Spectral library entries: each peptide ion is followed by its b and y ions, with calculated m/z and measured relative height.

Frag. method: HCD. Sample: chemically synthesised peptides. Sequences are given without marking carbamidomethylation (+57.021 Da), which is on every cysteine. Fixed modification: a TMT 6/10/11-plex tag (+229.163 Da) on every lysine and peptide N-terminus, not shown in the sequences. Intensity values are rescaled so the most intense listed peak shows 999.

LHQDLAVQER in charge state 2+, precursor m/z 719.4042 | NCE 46
175.119 999 y1,
304.162 145 y2,
343.254 781 b1,
418.745 145 b5++,
432.220 164 y3,
454.264 73 b6++,
480.313 545 b2,
531.289 109 y4,
602.326 182 y5,
608.372 127 b3,
715.410 781 y6,
723.399 836 b4,
830.437 182 y7,
836.483 200 b5,
907.520 145 b6,
958.495 164 y8,
1095.554 91 y9

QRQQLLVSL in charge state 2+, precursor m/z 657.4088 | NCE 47
132.102 143 y1,
219.134 232 y2,
358.229 143 b1,
385.727 999 b4++,
442.269 589 b5++,
498.811 214 b6++,
514.330 178 b2,
548.345 18 b7++,
642.388 143 b3,
770.447 196 b4,
883.531 161 b5,
996.615 71 b6

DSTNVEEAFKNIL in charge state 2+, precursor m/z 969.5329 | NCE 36
245.186 10 y2,
345.197 619 b1,
432.229 220 b2,
533.277 210 b3,
647.320 549 b4,
716.487 280 y4,
746.388 360 b5,
790.422 549 b10++,
847.443 999 b11++,
863.555 200 y5,
875.431 330 b6,
903.986 280 b12++,
934.592 210 y6,
1004.473 370 b7,
1063.635 130 y7,
1075.510 270 b8,
1192.677 180 y8,
1222.579 140 b9,
1291.746 70 y9,
1405.789 60 y10,
1506.837 20 y11,
1593.869 70 y12

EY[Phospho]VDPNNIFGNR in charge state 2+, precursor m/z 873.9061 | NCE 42
175.119 210 y1,
289.162 40 y2,
346.183 80 y3,
359.213 290 b1,
493.252 90 y4,
602.242 190 b2,
606.336 60 y5,
701.311 130 b3,
720.379 30 y6,
816.338 619 b4,
834.422 50 y7,
931.474 999 y8,
1027.433 30 b6,
1046.501 20 y9,
1141.476 40 b7,
1145.570 10 y10

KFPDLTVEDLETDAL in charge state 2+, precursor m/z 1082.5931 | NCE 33
132.102 10 y1,
203.139 30 y2,
419.214 10 y4,
587.428 130 b1,
630.392 180 b7++,
694.913 190 b8++,
734.497 100 b2,
752.427 999 b9++,
808.969 260 b10++,
873.490 330 b11++,
924.014 50 b12++,
946.576 110 b4,
981.527 290 b13++,
1017.046 60 b14++,
1059.660 30 b5,
1160.708 50 b6,
1259.776 40 b7,
1388.819 30 b8,
1503.846 30 b9,
1616.930 10 b10

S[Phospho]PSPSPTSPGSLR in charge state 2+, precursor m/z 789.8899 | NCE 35
175.119 450 y1,
288.203 90 y2,
397.169 799 b1,
407.725 40 y8++,
499.767 60 y10++,
529.309 260 y5,
581.253 30 b3,
616.341 100 y6,
717.389 40 y7,
765.338 50 b5,
814.442 220 y8,
901.474 90 y9,
998.527 470 y10,
1085.559 120 y11,
1182.611 999 y12

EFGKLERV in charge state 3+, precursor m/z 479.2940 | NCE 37
118.086 60 y1,
274.187 270 y2,
359.213 270 b1,
403.230 30 y3,
437.290 10 y5++,
460.784 999 b4++,
465.800 80 y6++,
506.281 90 b2,
516.314 60 y4,
517.326 599 b5++,
539.335 310 y7++,
563.303 40 b3,
581.847 859 b6++

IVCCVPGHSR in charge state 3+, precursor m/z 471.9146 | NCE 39
175.119 140 y1,
200.109 30 y3++,
228.619 20 y4++,
262.151 50 y2,
277.146 120 y5++,
343.254 360 b1,
399.210 50 y3,
442.323 460 b2,
456.231 190 y4,
553.284 999 y5,
602.353 320 b3,
652.353 30 y6,
762.384 150 b4,
812.383 20 y7

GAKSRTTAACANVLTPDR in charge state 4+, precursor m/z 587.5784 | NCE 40
175.119 879 y1,
194.103 60 y3++,
244.627 10 y4++,
287.192 20 b1,
290.146 60 y2,
320.211 20 b5+++,
387.199 480 y3,
387.577 30 b7+++,
401.763 20 b4++,
411.256 40 b8+++,
434.935 80 b9+++,
479.814 30 b5++,
488.246 529 y4,
511.957 240 b11+++,
549.972 619 b12+++,
580.861 30 b7++,
582.994 60 b13+++,
601.330 759 y5,
616.380 100 b8++,
651.898 180 b9++,
654.372 30 b15+++,
700.399 210 y6,
725.065 30 b17+++,
731.914 390 b10++,
767.432 310 b11++,
814.442 170 y7,
824.454 999 b12++,
873.988 60 b13++,
885.479 80 y8,
930.530 20 b14++,
1045.510 30 y9,
1116.547 20 y10,
1288.631 10 y12,
1389.679 10 y13

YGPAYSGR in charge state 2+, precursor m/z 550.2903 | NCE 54
175.119 679 y1,
232.140 190 y2,
319.172 140 y3,
393.234 460 b1,
450.255 999 b2,
482.236 80 y4,
547.308 120 b3,
553.273 50 y5,
618.345 250 b4,
650.326 50 y6,
707.347 80 y7,
781.408 20 b5

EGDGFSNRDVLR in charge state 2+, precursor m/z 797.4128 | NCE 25
175.119 240 y1,
288.203 20 y2,
359.213 90 b1,
387.271 549 y3,
416.234 10 b2,
502.298 100 y4,
531.261 999 b3,
532.286 689 y9++,
546.767 20 b8++,
618.310 450 y11++,
658.399 30 y5,
710.357 80 b11++,
936.426 20 b7,
1063.564 849 y9,
1092.527 70 b8,
1207.554 450 b9,
1235.613 70 y11,
1419.707 170 b11

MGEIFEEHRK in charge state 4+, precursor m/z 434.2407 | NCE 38
266.692 30 y2++,
335.222 340 y3++,
358.868 20 y6+++,
361.211 150 b1,
376.276 160 y1,
399.743 210 y4++,
418.232 350 b2,
464.264 599 y5++,
537.798 999 y6++,
547.275 969 b3,
594.340 110 y7++,
660.359 110 b4

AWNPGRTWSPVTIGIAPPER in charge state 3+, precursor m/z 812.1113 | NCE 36
175.119 999 y1,
301.207 500 b1,
456.256 300 b6++,
487.287 200 b2,
498.267 799 y4,
569.304 400 y5,
601.330 599 b3,
643.336 300 b9++,
682.388 100 y6,
739.410 699 y7,
741.396 300 b11++,
791.920 400 b12++,
848.462 200 b13++,
852.494 300 y8,
876.973 899 b14++,
917.502 300 y17++,
933.515 400 b15++,
953.541 400 y9,
969.033 500 b16++,
974.524 200 y18++,
1052.610 100 y10,
1067.563 300 y19++,
1130.607 200 b19++,
1149.663 500 y11,
1236.695 200 y12,
1422.774 100 y13,
1523.822 100 y14

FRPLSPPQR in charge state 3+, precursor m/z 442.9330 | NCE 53
175.119 999 y1,
200.619 20 y3++,
249.145 30 y4++,
267.173 210 b2++,
303.178 90 y2,
315.700 150 b3++,
372.242 220 b4++,
377.239 500 b1,
400.230 420 y3,
415.758 220 b5++,
497.283 270 y4,
533.340 40 b2,
584.315 110 y5,
630.393 40 b3,
697.399 40 y6,
743.477 20 b4,
794.452 50 y7